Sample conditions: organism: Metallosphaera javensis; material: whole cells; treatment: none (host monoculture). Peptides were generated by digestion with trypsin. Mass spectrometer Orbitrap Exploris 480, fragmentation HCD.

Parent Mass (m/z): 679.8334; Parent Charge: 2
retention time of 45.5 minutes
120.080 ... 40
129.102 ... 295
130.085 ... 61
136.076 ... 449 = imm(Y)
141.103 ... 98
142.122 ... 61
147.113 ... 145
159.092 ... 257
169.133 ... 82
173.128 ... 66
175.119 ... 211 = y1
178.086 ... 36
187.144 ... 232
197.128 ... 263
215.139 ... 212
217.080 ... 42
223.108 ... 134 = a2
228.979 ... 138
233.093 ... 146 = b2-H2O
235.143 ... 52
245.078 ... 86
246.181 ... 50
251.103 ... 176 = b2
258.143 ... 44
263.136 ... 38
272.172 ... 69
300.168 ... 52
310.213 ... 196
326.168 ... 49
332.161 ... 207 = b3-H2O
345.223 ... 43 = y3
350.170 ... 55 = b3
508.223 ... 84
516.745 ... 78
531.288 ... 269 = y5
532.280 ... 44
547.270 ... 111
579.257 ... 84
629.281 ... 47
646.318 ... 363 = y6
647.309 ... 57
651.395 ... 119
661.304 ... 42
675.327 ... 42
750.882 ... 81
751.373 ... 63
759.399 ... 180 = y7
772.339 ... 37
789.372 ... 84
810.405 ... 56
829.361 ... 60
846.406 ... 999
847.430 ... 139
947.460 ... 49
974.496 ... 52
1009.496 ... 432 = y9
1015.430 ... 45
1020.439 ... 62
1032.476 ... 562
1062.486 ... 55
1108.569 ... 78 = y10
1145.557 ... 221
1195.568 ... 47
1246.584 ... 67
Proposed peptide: YSVYSLN[+0.9840]GEAVR, 0.98
Share of listed intensity explained: 31% | Backbone bonds with an ion: 7 of 11